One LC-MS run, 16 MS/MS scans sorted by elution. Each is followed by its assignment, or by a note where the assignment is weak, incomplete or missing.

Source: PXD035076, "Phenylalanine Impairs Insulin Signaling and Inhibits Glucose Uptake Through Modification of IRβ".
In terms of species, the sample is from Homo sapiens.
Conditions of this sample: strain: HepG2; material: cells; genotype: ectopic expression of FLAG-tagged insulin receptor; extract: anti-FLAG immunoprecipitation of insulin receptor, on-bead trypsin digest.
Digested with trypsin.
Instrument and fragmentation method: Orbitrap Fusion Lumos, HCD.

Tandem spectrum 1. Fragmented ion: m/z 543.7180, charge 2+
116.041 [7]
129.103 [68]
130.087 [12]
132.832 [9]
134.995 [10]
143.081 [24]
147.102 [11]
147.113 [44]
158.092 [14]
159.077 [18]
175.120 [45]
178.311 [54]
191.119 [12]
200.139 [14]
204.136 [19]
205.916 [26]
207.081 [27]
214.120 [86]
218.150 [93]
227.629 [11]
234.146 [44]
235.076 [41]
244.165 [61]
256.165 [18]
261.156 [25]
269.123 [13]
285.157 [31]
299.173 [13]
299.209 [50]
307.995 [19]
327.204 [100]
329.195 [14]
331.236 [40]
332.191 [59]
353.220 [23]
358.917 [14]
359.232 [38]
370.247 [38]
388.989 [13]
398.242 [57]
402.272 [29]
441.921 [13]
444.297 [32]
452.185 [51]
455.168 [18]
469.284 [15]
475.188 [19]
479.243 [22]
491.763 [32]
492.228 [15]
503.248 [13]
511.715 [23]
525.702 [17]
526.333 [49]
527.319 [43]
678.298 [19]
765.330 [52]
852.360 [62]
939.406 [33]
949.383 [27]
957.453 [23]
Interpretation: M(ox)SSSE(cam)EESK, probability 60%; or M(ox)SSSEE(cam)ESK, probability 5%; or M(ox)SSSEEE(cam)SK, probability 5%; or something unlisted, probability 30%
Marked peaks for the first candidate: 147.113 [y1], 234.146 [y2], 492.228 [y4], 678.298 [y5], 765.330 [y6], 852.360 [y7], 939.406 [y8], 235.076 [b2], 129.103 [y1-H2O], 130.087 [y1-NH3], 207.081 [a2]

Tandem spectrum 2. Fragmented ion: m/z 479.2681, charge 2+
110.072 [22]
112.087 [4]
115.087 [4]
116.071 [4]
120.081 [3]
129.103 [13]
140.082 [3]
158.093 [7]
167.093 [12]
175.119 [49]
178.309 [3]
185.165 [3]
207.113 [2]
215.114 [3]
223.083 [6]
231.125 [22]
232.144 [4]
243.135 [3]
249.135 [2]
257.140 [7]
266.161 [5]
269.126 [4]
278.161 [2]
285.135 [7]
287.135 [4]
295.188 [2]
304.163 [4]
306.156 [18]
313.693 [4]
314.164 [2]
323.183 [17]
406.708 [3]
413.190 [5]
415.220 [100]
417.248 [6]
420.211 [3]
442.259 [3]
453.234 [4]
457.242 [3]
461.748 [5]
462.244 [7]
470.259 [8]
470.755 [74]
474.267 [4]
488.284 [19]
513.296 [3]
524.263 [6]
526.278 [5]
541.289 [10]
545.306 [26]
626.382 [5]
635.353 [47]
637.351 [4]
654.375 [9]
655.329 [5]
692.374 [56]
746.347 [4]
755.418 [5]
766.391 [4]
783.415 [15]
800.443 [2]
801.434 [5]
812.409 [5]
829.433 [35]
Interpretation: KH(cam)FALER, probability 75%; or something unlisted, probability 25%
Marked peaks: 175.119 [y1], 304.163 [y2], 417.248 [y3], 488.284 [y4], 635.353 [y5], 829.433 [y6], 415.220 [y6++], 323.183 [b2], 541.289 [b4], 654.375 [b5], 783.415 [b6], 158.093 [y1-NH3], 287.135 [y2-NH3], 812.409 [y6-NH3], 406.708 [y6-NH3++], 306.156 [b2-NH3], 524.263 [b4-NH3], 637.351 [b5-NH3], 766.391 [b6-NH3], 295.188 [a2], 442.259 [a3], 513.296 [a4], 626.382 [a5], 755.418 [a6], 470.755 [p-NH3++], 243.135 [int. LE], 526.278 [int. H(cam)FAL], 110.072 [H immonium], 112.087 [R-NH3 immonium], 120.081 [F immonium]

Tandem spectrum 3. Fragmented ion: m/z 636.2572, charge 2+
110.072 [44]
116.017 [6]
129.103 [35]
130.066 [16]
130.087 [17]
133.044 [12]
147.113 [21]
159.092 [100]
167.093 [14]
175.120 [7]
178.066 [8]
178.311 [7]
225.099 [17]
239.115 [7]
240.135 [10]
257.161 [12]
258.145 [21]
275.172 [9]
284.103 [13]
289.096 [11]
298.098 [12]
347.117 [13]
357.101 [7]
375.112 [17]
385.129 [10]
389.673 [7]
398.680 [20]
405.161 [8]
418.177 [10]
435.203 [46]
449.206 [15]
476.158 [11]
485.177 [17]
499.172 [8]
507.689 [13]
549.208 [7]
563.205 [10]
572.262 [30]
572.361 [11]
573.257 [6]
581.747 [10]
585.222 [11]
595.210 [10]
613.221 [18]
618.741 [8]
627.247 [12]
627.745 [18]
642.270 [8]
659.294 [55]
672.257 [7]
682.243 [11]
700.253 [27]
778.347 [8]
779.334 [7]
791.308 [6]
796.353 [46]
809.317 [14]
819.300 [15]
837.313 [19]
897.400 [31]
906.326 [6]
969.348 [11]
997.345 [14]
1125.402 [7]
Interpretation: (fo)-C(cam)WTHSHC(cam)QK, probability 90%
Marked peaks: 147.113 [y1], 275.172 [y2], 435.203 [y3], 572.262 [y4], 659.294 [y5], 796.353 [y6], 398.680 [y6++], 897.400 [y7], 449.206 [y7++], 375.112 [b2], 476.158 [b3], 613.221 [b4], 700.253 [b5], 837.313 [b6], 997.345 [b7], 499.172 [b7++], 1125.402 [b8], 563.205 [b8++], 129.103 [y1-H2O], 130.087 [y1-NH3], 257.161 [y2-H2O], 258.145 [y2-NH3], 418.177 [y3-NH3], 642.270 [y5-NH3], 778.347 [y6-H2O], 779.334 [y6-NH3], 389.673 [y6-H2O++], 357.101 [b2-H2O], 595.210 [b4-H2O], 682.243 [b5-H2O], 819.300 [b6-H2O], 347.117 [a2], 585.222 [a4], 672.257 [a5], 809.317 [a6], 969.348 [a7], 627.247 [p-H2O++], 627.745 [p-NH3++], 225.099 [int. HS], 239.115 [int. TH], 289.096 [int. C(cam)Q], 298.098 [int. HC(cam)], 385.129 [int. SHC(cam)], 110.072 [H immonium], 133.044 [C(cam) immonium], 159.092 [W immonium]

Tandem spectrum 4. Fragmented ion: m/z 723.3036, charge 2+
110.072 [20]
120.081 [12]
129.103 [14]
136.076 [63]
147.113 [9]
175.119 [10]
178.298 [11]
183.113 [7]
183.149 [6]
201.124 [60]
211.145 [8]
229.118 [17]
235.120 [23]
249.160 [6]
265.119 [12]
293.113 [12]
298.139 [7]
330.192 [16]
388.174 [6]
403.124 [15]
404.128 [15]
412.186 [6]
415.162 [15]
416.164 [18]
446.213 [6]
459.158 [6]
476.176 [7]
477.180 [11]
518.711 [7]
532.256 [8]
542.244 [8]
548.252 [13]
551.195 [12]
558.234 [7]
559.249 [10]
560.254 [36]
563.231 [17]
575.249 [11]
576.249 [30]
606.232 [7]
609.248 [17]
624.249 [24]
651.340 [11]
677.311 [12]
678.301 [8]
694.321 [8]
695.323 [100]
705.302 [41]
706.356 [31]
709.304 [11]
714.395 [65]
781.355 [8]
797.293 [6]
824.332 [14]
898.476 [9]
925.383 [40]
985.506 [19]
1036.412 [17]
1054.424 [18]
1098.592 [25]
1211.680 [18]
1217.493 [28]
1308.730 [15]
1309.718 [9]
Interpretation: DIYETDY(ph)YRK, probability 60%; or DIYETDYY(ph)RK, probability 35%
Marked peaks for the first candidate: 147.113 [y1], 709.304 [y4], 824.332 [y5], 925.383 [y6], 1054.424 [y7], 1217.493 [y8], 609.248 [y8++], 229.118 [b2], 129.103 [y1-H2O], 1036.412 [y7-H2O], 518.711 [y7-H2O++], 201.124 [a2], 136.076 [Y immonium]

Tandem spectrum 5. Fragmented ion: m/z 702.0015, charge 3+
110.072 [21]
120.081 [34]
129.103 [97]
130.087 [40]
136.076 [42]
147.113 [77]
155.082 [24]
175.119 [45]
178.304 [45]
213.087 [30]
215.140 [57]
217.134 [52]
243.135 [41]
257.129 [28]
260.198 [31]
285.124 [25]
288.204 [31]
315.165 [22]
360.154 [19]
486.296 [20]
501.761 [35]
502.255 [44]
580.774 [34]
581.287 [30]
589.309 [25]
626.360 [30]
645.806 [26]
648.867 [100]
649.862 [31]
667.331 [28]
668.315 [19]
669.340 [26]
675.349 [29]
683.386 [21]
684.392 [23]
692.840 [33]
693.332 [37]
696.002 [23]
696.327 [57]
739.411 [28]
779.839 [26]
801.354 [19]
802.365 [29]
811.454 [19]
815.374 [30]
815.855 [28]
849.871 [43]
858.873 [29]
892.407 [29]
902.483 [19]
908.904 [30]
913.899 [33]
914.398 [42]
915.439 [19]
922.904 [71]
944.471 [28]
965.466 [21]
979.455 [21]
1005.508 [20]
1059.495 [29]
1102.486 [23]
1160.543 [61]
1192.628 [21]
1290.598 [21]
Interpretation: NREELGFRPEY(ph)SASQLK, probability 75%; or something unlisted, probability 25%
Marked peaks: 147.113 [y1], 260.198 [y2], 1102.486 [y9], 501.761 [b8++], 779.839 [b12++], 858.873 [b14++], 922.904 [b15++], 979.455 [b16++], 129.103 [y1-H2O], 130.087 [y1-NH3], 849.871 [b14-H2O++], 913.899 [b15-H2O++], 914.398 [b15-NH3++], 669.340 [p-H3PO4+++], 696.002 [p-H2O+++], 696.327 [p-NH3+++], 120.081 [F immonium], 136.076 [Y immonium]

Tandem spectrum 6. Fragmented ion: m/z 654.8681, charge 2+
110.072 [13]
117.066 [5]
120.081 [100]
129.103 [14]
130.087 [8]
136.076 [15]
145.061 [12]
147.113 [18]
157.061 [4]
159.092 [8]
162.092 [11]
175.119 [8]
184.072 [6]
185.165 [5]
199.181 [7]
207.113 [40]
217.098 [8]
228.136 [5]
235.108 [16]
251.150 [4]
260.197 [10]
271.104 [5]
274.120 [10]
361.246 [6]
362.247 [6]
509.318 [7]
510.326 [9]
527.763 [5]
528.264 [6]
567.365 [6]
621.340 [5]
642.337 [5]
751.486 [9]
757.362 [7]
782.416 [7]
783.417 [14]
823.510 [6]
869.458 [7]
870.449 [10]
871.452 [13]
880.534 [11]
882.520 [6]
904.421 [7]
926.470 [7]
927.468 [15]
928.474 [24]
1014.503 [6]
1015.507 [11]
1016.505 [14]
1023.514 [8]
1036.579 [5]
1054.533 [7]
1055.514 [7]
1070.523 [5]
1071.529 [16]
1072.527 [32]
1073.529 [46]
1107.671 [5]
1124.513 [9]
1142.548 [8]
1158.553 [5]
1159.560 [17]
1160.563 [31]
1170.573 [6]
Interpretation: GSGNLEAIH(cam)IIK, probability 40%; or something unlisted, probability 60%
Marked peaks: 147.113 [y1], 260.197 [y2], 567.365 [y4], 751.486 [y6], 880.534 [y7], 1107.671 [y9], 145.061 [b2], 129.103 [y1-H2O], 130.087 [y1-NH3], 184.072 [b3-H2O], 117.066 [a2], 110.072 [H immonium]

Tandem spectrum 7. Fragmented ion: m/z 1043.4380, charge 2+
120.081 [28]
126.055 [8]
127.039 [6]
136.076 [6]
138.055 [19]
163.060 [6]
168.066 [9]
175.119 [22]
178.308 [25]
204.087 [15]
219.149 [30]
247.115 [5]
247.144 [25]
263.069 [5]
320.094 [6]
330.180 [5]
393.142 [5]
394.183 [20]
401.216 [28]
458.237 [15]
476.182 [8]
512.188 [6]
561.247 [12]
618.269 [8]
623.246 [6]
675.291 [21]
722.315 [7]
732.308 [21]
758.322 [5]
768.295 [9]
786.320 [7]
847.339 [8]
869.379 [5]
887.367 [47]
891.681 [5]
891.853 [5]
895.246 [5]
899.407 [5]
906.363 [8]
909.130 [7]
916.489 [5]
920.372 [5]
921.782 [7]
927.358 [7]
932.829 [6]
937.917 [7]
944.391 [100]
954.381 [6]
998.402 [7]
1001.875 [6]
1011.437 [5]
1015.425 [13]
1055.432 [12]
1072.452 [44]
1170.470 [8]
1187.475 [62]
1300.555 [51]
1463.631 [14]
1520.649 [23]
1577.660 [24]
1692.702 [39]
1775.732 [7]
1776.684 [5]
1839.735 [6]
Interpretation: FVM(ox)DGGYLDQPD(cam)NC(cam)PER, probability 55%; or FVM(ox)DGGYLDQPDNC(cam)PE(cam)R, probability 15%; or something unlisted, probability 30%
Marked peaks for the first candidate: 175.119 [y1], 401.216 [y3], 561.247 [y4], 675.291 [y5], 847.339 [y6], 944.391 [y7], 1072.452 [y8], 1187.475 [y9], 1300.555 [y10], 1463.631 [y11], 732.308 [y11++], 1520.649 [y12], 1577.660 [y13], 1692.702 [y14], 1839.735 [y15], 920.372 [y15++], 247.144 [b2], 394.183 [b3], 623.246 [b6], 786.320 [b7], 899.407 [b8], 927.358 [y7-NH3], 1055.432 [y8-NH3], 1170.470 [y9-NH3], 1775.732 [y15-CH4SO], 330.180 [b3-CH4SO], 722.315 [b7-CH4SO], 768.295 [b7-H2O], 219.149 [a2], 758.322 [a7], 1011.437 [p-CH4SO++], 263.069 [int. M(ox)D], 320.094 [int. M(ox)DG], 393.142 [int. DGGY], 120.081 [F immonium], 136.076 [Y immonium]

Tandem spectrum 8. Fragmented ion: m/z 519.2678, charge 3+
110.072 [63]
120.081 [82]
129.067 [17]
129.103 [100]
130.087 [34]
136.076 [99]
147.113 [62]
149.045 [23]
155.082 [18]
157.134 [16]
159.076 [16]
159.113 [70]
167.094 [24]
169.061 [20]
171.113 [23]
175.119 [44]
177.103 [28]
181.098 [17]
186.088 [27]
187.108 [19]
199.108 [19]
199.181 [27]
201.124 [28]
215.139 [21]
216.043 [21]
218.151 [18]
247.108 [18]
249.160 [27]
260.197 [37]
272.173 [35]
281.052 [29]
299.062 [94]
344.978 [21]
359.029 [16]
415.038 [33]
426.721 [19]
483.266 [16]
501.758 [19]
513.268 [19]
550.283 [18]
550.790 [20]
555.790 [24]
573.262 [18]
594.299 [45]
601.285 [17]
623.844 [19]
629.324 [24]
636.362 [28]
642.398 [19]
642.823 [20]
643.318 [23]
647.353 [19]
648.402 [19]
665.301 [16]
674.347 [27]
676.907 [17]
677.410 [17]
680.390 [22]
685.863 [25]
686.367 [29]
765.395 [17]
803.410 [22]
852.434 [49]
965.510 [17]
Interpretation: QADLYISEGLH(cam)PR, probability 70%; or something unlisted, probability 30%
Marked peaks: 175.119 [y1], 272.173 [y2], 636.362 [y5], 765.395 [y6], 852.434 [y7], 426.721 [y7++], 965.510 [y8], 483.266 [y8++], 642.823 [b11++], 555.790 [y9-H2O++], 573.262 [b5-H2O], 513.268 [p-H2O+++], 110.072 [H immonium], 136.076 [Y immonium]

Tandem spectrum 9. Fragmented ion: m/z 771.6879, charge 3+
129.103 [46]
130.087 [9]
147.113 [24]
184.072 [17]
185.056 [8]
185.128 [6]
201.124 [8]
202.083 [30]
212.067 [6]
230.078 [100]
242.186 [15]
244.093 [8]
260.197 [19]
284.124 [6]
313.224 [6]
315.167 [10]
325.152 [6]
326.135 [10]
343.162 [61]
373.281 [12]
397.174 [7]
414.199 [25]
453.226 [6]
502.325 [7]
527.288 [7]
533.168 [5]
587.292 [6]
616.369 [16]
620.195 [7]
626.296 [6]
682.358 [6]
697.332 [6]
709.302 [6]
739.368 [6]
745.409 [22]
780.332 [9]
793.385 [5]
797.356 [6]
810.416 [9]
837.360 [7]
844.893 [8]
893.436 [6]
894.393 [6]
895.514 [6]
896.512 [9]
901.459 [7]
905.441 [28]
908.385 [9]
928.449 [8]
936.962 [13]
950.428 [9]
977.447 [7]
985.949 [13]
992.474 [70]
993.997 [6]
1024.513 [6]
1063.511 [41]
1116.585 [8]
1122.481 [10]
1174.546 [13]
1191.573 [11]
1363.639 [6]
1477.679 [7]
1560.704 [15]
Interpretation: NDIALKT(ph)NGDQASC(cam)ENELLK, probability 95%
Marked peaks: 147.113 [y1], 260.197 [y2], 373.281 [y3], 502.325 [y4], 616.369 [y5], 745.409 [y6], 905.441 [y7], 453.226 [y7++], 992.474 [y8], 1063.511 [y9], 1191.573 [y10], 985.949 [y17++], 230.078 [b2], 343.162 [b3], 414.199 [b4], 527.288 [b5], 950.428 [b8], 1122.481 [b10], 129.103 [y1-H2O], 130.087 [y1-NH3], 242.186 [y2-H2O], 1174.546 [y10-NH3], 1560.704 [y14-H3PO4], 844.893 [y15-H3PO4++], 936.962 [y17-H3PO4++], 212.067 [b2-H2O], 325.152 [b3-H2O], 326.135 [b3-NH3], 397.174 [b4-NH3], 1024.513 [b10-H3PO4], 202.083 [a2], 315.167 [a3], 185.128 [int. IA], 244.093 [int. DQ], 313.224 [int. ALK], 533.168 [int. C(cam)ENE]

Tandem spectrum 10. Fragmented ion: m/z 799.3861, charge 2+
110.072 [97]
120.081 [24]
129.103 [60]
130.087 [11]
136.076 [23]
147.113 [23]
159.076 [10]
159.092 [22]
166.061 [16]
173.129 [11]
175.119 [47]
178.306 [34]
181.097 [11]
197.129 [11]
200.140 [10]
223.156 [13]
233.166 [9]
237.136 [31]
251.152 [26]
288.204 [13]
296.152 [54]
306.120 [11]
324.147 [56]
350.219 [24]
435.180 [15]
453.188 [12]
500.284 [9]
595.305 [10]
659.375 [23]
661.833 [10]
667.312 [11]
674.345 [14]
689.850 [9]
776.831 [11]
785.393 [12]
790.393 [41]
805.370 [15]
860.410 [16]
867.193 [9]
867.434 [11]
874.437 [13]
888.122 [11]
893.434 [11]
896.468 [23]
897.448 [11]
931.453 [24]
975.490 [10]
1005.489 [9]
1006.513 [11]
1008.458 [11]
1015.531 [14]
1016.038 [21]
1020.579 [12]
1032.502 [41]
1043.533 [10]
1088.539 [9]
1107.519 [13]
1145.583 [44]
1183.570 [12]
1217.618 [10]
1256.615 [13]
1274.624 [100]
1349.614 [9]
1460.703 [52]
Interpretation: HWELTAE(cam)GEEIAR, probability 65%; or HWELTAEGE(cam)EIAR, probability 5%; or HWELTAEGEE(cam)IAR, probability 5%; or something unlisted, probability 25%
Marked peaks for the first candidate: 175.119 [y1], 674.345 [y6], 860.410 [y7], 931.453 [y8], 1032.502 [y9], 1145.583 [y10], 1274.624 [y11], 1460.703 [y12], 324.147 [b2], 453.188 [b3], 1256.615 [y11-H2O], 435.180 [b3-H2O], 296.152 [a2], 110.072 [H immonium], 159.092 [W immonium]

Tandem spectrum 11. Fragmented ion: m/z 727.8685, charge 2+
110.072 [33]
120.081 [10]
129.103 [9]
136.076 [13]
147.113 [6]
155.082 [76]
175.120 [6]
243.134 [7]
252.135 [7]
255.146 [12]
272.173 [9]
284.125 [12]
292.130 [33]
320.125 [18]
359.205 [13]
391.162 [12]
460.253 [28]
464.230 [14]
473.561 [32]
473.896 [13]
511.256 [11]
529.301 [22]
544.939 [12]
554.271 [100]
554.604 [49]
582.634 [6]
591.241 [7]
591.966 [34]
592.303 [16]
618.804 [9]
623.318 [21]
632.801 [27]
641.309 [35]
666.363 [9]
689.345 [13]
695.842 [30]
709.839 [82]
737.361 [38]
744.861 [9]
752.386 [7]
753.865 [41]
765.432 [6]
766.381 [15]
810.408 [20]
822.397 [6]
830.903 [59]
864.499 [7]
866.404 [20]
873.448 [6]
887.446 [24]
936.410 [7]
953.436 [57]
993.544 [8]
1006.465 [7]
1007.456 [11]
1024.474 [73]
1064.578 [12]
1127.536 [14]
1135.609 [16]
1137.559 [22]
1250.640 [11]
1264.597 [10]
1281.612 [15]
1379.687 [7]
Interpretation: D(cam)FAAEVVHPGDLK, probability 35%; or something unlisted, probability 65%
Marked peaks: 147.113 [y1], 529.301 [y5], 666.363 [y6], 765.432 [y7], 864.499 [y8], 993.544 [y9], 1064.578 [y10], 1135.609 [y11], 320.125 [b2], 391.162 [b3], 591.241 [b5], 129.103 [y1-H2O], 292.130 [a2], 110.072 [H immonium], 120.081 [F immonium]

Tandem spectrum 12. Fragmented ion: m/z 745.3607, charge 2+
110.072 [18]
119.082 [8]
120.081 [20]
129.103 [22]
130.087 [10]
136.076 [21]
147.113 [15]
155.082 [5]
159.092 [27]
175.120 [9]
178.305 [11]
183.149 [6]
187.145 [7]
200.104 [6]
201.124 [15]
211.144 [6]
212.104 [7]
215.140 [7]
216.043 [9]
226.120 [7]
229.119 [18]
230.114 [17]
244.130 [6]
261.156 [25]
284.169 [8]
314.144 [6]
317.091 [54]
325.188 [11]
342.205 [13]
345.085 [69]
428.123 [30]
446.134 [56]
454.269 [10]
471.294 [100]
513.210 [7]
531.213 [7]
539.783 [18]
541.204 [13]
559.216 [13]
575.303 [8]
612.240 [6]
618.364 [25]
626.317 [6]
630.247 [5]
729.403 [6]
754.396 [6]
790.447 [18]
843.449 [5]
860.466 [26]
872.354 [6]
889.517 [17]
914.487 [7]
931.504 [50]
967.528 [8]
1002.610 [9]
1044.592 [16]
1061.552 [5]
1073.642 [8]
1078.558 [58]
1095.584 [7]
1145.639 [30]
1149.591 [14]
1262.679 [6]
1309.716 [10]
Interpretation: TY(ph)TIANQFPLNK, probability 99%
Marked peaks: 147.113 [y1], 261.156 [y2], 471.294 [y4], 618.364 [y5], 860.466 [y7], 931.504 [y8], 1044.592 [y9], 1145.639 [y10], 345.085 [b2], 446.134 [b3], 559.216 [b4], 872.354 [b7], 129.103 [y1-H2O], 130.087 [y1-NH3], 244.130 [y2-NH3], 454.269 [y4-NH3], 729.403 [y6-NH3], 428.123 [b3-H2O], 541.204 [b4-H2O], 612.240 [b5-H2O], 317.091 [a2], 183.149 [int. PL-CO], 187.145 [int. TI-CO], 211.144 [int. PL], 215.140 [int. TI], 314.144 [int. ANQ], 325.188 [int. PLN], 120.081 [F immonium], 136.076 [Y immonium], 216.043 [Y(ph) immonium]

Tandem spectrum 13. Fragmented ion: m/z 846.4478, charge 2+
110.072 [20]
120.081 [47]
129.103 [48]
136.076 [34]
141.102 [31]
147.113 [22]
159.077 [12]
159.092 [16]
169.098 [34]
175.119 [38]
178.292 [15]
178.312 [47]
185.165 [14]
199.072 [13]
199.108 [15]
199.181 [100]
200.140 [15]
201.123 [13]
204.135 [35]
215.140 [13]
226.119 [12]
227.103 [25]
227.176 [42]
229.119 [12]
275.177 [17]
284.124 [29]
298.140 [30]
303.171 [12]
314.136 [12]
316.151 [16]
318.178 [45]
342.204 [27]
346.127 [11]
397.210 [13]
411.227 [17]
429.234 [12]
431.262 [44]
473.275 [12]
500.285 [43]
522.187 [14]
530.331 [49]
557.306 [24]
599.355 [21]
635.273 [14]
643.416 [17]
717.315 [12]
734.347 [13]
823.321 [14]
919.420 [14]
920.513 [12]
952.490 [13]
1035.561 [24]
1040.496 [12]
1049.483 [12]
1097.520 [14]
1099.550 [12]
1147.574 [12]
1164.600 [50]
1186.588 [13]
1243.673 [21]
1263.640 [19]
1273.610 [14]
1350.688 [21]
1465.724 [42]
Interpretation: none found

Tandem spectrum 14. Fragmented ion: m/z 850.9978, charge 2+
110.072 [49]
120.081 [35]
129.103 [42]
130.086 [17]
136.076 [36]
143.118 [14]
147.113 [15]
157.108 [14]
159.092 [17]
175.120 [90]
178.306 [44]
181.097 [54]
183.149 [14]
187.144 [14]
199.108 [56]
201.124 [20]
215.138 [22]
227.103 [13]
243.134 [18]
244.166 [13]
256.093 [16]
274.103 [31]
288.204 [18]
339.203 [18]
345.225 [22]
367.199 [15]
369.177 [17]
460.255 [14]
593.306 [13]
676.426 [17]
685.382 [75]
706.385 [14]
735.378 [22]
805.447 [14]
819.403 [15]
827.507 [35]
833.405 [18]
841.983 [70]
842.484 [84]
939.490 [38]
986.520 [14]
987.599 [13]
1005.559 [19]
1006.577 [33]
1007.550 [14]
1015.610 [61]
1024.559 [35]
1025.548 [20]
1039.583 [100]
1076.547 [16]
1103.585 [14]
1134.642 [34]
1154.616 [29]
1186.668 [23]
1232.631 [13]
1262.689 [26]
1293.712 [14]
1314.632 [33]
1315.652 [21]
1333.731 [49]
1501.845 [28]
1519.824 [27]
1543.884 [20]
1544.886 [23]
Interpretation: RHLGLVPLEPGGWLR isolated at M+1, probability 85%; or something unlisted, probability 15%
Marked peaks: 175.120 [y1], 288.204 [y2], 685.382 [y6], 1024.559 [y9], 1543.884 [y14], 676.426 [b6], 1015.610 [b9], 157.108 [y1-H2O], 841.983 [p-NH3++], 110.072 [H immonium], 159.092 [W immonium], 842.484 [p-NH3++ isotope], 1544.886 [y14 isotope]

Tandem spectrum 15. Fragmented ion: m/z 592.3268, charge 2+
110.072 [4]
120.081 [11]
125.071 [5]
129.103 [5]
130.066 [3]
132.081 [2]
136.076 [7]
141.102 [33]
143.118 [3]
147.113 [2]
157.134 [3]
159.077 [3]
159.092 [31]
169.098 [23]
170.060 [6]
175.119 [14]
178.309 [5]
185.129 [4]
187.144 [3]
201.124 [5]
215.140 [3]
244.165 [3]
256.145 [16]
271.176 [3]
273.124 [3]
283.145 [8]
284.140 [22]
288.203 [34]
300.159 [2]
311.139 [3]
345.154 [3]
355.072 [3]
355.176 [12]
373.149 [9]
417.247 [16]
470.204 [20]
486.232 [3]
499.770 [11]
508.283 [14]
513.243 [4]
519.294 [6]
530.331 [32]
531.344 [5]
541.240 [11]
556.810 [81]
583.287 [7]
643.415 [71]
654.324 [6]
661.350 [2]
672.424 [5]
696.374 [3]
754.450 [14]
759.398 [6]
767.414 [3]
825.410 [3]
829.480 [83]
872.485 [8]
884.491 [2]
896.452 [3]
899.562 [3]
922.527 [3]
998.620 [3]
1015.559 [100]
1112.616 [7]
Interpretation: APWE(cam)LLELR, probability 90%
Marked peaks: 175.119 [y1], 288.203 [y2], 417.247 [y3], 530.331 [y4], 643.415 [y5], 829.480 [y6], 1015.559 [y7], 508.283 [y7++], 1112.616 [y8], 556.810 [y8++], 169.098 [b2], 355.176 [b3], 541.240 [b4], 654.324 [b5], 767.414 [b6], 896.452 [b7], 271.176 [y2-NH3], 499.770 [y7-NH3++], 141.102 [a2], 513.243 [a4], 256.145 [int. PW-CO], 284.140 [int. PW], 345.154 [int. WE(cam)-CO], 373.149 [int. WE(cam)], 470.204 [int. PWE(cam)], 583.287 [int. PWE(cam)L], 696.374 [int. PWE(cam)LL], 825.410 [int. PWE(cam)LLE], 159.092 [W immonium]

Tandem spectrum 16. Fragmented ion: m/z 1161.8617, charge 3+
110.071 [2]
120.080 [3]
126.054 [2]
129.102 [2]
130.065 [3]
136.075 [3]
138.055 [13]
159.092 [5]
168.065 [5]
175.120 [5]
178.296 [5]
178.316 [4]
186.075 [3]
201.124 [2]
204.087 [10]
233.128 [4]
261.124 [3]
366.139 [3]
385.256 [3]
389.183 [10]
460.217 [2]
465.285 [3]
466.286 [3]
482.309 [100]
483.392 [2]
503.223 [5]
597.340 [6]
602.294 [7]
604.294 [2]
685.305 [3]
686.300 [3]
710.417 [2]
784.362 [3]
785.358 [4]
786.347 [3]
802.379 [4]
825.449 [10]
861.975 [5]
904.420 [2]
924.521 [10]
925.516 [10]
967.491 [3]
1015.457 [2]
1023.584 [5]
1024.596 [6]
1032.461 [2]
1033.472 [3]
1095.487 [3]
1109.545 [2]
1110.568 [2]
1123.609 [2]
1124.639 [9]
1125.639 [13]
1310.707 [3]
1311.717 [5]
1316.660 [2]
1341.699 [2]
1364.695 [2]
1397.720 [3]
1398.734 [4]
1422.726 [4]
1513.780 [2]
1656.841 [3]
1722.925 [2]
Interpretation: EAPYQNVTEFDGQDAC(cam)GSN(deam)SWTVVDIDPPLR isolated at M+2, probability 65%; or EAPYQNVTEFDGQDAC(cam)GSNSWTVVDIDPPLR isolated at M+3, probability 15%; or something unlisted, probability 20%
Marked peaks for the first candidate: 175.120 [y1], 385.256 [y3], 482.309 [y4], 597.340 [y5], 710.417 [y6], 825.449 [y7], 924.521 [y8], 1023.584 [y9], 1124.639 [y10], 1310.707 [y11], 1397.720 [y12], 1656.841 [y15], 802.379 [b7], 1032.461 [b9], 465.285 [y4-NH3], 685.305 [b6-H2O], 784.362 [b7-H2O], 785.358 [b7-NH3], 201.124 [int. VT], 233.128 [int. PY-CO], 261.124 [int. PY], 389.183 [int. PYQ], 460.217 [int. APYQ], 503.223 [int. PYQN], 602.294 [int. PYQNV], 120.080 [F immonium], 136.075 [Y immonium], 159.092 [W immonium], 1024.596 [y9 isotope], 1033.472 [b9 isotope], 1125.639 [y10 isotope], 1311.717 [y11 isotope], 1398.734 [y12 isotope]